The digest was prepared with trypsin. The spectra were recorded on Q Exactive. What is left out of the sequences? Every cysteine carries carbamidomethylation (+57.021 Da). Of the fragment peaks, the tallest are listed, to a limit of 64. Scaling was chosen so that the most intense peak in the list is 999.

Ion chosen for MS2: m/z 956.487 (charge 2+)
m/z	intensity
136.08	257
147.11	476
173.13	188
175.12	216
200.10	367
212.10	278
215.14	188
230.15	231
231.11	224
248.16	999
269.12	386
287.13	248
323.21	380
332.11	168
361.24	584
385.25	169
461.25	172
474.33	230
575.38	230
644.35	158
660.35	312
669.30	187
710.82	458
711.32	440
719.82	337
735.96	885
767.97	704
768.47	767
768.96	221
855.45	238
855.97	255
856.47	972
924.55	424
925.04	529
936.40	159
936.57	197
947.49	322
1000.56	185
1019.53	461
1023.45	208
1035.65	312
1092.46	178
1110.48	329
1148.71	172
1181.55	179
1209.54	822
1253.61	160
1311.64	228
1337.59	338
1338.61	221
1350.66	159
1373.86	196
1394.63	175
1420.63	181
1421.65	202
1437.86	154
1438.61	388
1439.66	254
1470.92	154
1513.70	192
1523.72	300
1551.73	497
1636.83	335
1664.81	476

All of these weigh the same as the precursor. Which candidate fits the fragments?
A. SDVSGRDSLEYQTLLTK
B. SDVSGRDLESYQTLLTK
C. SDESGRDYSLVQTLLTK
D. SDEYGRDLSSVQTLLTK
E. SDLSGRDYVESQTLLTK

Option D, SDEYGRDLSSVQTLLTK. For the b and y ions, the match counts are 12 for A, 12 for B, 14 for C, 16 for D and 12 for E.

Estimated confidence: 0.99
Ions assigned: Y immonium at 136.08 | y1 at 147.11 | y2-H2O at 230.15 | y2 at 248.16 | b3 at 332.11 | y3 at 361.24 | y4 at 474.33 | y5 at 575.38 | b12++ at 669.30 | b13-H2O++ at 710.82 | b13-NH3++ at 711.32 | b13++ at 719.82 | y15++ at 855.45 | b8 at 936.40 | precursor-H2O++ at 947.49 | b9 at 1023.45 | b10-H2O at 1092.46 | b10 at 1110.48 | b11 at 1209.54 | b12 at 1337.59 | b13-H2O at 1420.63 | a14 at 1523.72 | b14 at 1551.73 | b15 at 1664.81